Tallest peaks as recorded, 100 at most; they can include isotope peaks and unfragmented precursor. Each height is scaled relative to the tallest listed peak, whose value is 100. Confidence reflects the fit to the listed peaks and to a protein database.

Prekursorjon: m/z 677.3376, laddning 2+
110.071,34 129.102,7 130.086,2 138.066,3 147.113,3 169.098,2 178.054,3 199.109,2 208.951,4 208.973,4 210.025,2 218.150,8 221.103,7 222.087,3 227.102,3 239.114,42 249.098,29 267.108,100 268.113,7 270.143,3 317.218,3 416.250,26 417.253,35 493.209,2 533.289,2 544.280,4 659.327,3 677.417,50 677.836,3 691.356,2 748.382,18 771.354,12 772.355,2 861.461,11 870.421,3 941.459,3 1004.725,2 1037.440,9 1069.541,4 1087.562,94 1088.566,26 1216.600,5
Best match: HEPEIGGTTDVAK
Match probability: 99%
Mods: none
Intensity explained: 71%
Cleavages seen: 9 of 12
Species: Amycolatopsis mediterranei
Neutral mass: 1352.661 Da
Order not fixed by the main ion series: P3-E4, G7-T8, T9-D10
Explained peaks: 267.11 b2 | 1087.56 y11 | 239.11 a2 | 110.07 Imm-H | 249.10 b2-H2O | 1088.57 y11 isotope | 748.38 y8 | 861.46 y9 | 1037.44 b10 | 218.15 y2 | 268.11 b2 isotope | 129.10 y1-H2O | 1216.60 y12 | 1069.54 y11-H2O | 544.28 y11++ | 227.10 internal EP | 317.22 y3 | 147.11 y1 | 691.36 y7 | 533.29 y5 | 493.21 b4 | 199.11 internal EP-CO | 130.09 y1-NH3

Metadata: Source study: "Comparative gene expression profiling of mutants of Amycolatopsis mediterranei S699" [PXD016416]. Organism of origin: Amycolatopsis mediterranei S699. Sample details: material: cells. The protease here was trypsin. Mass spectrometer used: Q Exactive.